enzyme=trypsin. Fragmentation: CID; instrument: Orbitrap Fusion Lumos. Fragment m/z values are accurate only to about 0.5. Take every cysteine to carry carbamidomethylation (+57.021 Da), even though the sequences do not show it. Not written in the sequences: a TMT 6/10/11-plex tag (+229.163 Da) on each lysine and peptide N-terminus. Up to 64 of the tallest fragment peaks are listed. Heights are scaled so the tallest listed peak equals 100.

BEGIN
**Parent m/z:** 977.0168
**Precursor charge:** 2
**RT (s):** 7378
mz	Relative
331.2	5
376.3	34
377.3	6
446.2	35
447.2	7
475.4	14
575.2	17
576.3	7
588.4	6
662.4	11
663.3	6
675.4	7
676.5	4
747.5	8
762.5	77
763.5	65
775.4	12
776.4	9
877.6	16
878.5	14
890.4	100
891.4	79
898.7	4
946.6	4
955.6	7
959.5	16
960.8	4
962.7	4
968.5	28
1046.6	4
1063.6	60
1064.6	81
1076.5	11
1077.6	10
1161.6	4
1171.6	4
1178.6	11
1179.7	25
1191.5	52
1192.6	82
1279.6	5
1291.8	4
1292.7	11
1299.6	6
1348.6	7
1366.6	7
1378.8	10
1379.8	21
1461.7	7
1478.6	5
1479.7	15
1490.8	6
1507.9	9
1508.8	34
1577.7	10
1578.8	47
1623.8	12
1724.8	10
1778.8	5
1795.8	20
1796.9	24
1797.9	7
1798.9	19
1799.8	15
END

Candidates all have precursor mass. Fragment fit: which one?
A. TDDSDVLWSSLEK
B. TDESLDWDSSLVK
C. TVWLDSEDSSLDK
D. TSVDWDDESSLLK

B, namely TDESLDWDSSLVK. Matches (b and y ions) = 7 for A, 21 for B, 5 for C and 4 for D.

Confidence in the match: 99%
Interpreted peaks:
ion	m/z
b(1)	331.2
y(1)	376.3
y(1) M+1	377.3
b(2)	446.2
b(2) M+1	447.2
y(2)	475.4
b(3)	575.2
b(3) M+1	576.3
y(3)	588.4
b(4)	662.4
b(4) M+1	663.3
y(4)	675.4
y(4) M+1	676.5
a(5)	747.5
y(5)	762.5
b(5)	775.4
y(6)	877.6
b(6)	890.4
y(7)-NH3	1046.6
y(7)	1063.6
b(7)	1076.5
y(8)-NH3	1161.6
y(8)	1178.6
b(8)	1191.5
y(9)	1291.8
b(10)-NH3	1348.6
y(10)	1378.8
b(11)-NH3	1461.7
b(11)	1478.6
y(11)-NH3	1490.8
y(11)	1507.9
b(12)	1577.7